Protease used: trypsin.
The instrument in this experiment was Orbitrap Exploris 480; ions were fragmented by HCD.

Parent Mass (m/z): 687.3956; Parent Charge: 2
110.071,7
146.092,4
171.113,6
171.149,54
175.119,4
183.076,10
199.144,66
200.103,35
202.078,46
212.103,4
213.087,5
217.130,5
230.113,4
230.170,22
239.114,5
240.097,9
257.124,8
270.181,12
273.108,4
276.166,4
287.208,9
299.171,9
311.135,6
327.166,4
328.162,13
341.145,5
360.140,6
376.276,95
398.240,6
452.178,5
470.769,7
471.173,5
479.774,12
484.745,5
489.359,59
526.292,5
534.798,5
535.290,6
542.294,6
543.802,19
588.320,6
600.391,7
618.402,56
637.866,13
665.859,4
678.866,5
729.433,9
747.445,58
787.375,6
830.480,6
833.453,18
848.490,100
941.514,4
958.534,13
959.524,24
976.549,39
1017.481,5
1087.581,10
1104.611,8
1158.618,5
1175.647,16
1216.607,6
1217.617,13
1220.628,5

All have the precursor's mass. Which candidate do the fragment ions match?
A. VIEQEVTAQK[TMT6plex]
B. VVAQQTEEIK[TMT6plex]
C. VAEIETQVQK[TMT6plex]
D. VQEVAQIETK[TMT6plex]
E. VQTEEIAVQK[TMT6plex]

B fits best.

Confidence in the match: almost certain
Fragment annotation: [(848.490, "y5"), (376.276, "y1"), (199.144, "b2"), (489.359, "y2"), (747.445, "y4"), (618.402, "y3"), (171.149, "a2"), (976.549, "y6"), (200.103, "int(AQ)"), (959.524, "y6-NH3"), (230.170, "intact tag"), (543.802, "y7-H2O²⁺"), (1175.647, "y8"), (958.534, "y6-H2O"), (637.866, "y9²⁺"), (328.162, "int(AQQ)"), (270.181, "b3"), (479.774, "y6-H2O²⁺"), (1087.581, "y7-NH3"), (729.433, "y4-H2O"), (299.171, "int(VAQ)"), (1104.611, "y7"), (257.124, "int(QQ)"), (600.391, "y3-H2O"), (360.140, "int(TEE)"), (398.240, "b4"), (171.113, "int(VA)"), (830.480, "y5-H2O"), (1158.618, "y8-NH3"), (212.103, "int(QT-H2O)"), (230.113, "int(QT)")]